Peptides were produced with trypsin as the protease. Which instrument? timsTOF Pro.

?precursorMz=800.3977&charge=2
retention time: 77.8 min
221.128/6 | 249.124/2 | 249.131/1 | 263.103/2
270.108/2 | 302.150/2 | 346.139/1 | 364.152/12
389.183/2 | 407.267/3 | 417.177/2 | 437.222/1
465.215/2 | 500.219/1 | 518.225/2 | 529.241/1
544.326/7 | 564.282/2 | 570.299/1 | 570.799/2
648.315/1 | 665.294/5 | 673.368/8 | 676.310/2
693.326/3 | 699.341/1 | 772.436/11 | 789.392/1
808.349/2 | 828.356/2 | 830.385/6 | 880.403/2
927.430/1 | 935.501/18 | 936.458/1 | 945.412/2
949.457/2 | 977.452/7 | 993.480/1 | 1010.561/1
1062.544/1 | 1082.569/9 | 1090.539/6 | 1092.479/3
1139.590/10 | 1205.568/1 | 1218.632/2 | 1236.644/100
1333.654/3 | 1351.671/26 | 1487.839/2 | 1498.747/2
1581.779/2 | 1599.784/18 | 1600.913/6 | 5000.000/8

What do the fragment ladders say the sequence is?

The precursor appears at m/z 800.3977 with charge 2+; its neutral mass is 1598.781 Da.

Start at 19.018 (water plus a proton) and follow the y series from the C-terminus:
y? 407.267: +388.249 = residues not identified by this step
y? 544.326: +137.059 = H
y? 673.368: +129.042 = E
y? 772.436: +99.068 = V
y? 935.501: +163.065 = Y
y? 1082.569: +147.068 = F
y? 1139.590: +57.021 = G
y? 1236.644: +97.054 = P
y? 1351.671: +115.027 = D
y? 1498.747: +147.076 = F
MH+ exceeds the last y ion by 101.04, corresponding to T

b ladder, read from the N-terminal end, beginning with a proton (1.007):
b2 249.124: +248.117 = possibly F + T
b3 364.152: +115.028 = D
b5 518.225: +154.073 = possibly G + P
b6 665.294: +147.069 = F
b7 828.356: +163.062 = Y
b8 927.430: +99.074 = V

From these steps alone: TFDPGFYVEH<gap 388.249>.

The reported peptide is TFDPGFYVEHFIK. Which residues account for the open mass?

388.249 Da is FIK, whose residues add up to 388.247.
Whole peptide: calculated 1598.777 Da, measured 1598.781.

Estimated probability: 99%
Assigned peaks:
ion	m/z
a2	221.128
b2	249.124
int FD	263.103
int DPG	270.108
int PGF	302.150
b3-H2O	346.139
b3	364.152
y3	407.267
int FDPG	417.177
int PGFY	465.215
b5-H2O	500.219
b5	518.225
int YVEH	529.241
y4	544.326
int PGFYV	564.282
y9(2+)	570.299
y9(2+)+i	570.799
b6	665.294
y5	673.368
int PGFYVE	693.326
y6	772.436
b7	828.356
b8	927.430
y7	935.501
y8	1082.569
y9	1139.590
y10-H2O	1218.632
y10	1236.644
y11-H2O	1333.654
y11	1351.671
y12	1498.747
p	1599.784